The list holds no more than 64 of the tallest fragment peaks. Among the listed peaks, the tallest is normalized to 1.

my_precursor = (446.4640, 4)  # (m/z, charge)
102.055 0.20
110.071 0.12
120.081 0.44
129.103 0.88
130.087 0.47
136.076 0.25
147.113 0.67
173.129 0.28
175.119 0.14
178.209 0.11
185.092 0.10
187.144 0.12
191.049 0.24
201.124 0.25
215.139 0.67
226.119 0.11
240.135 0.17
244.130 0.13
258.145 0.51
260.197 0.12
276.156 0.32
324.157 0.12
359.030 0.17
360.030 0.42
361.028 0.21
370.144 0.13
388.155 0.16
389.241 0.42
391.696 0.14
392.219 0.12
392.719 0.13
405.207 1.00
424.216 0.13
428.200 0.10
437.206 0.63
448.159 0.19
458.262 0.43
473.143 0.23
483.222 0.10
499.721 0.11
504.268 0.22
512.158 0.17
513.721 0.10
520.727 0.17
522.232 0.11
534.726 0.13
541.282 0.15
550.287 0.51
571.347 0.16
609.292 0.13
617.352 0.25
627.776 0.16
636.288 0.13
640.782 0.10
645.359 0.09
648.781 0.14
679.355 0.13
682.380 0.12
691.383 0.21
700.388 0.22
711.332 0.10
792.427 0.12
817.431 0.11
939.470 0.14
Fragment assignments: {"imm E": 102.055, "y1-H2O": 129.103, "y1-NH3": 130.087, "imm Y": 136.076, "y1": 147.113, "a2": 173.129, "b2": 201.124, "y2-H2O": 258.145, "y2": 276.156, "y3": 389.241, "y4": 504.268, "y5": 617.352}
Leading candidate: SLS[+79.9663]EKY[+79.9663]GLKIDLEK (confidence 85%); or S[+79.9663]LSEKY[+79.9663]GLKIDLEK (confidence 10%); or S[+79.9663]LS[+79.9663]EKYGLKIDLEK (confidence 5%)
Mods: phosphorylation on S3 and phosphorylation on Y6; Molecular formula: C73H125N17O30P2; Calculated monoisotopic mass: 1781.8253 Da; Intensity explained: 31%; Cleavages seen: 6 of 13; Stretches of unproven order: S1-L2, S3-K9

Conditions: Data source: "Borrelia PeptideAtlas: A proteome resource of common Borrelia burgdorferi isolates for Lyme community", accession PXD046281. Sample species: Borreliella burgdorferi. Experimental condition: run type: fraction series; strain: B31-5A4; extract: total proteome, high pH reversed-phase fractionation; fraction: fraction 10.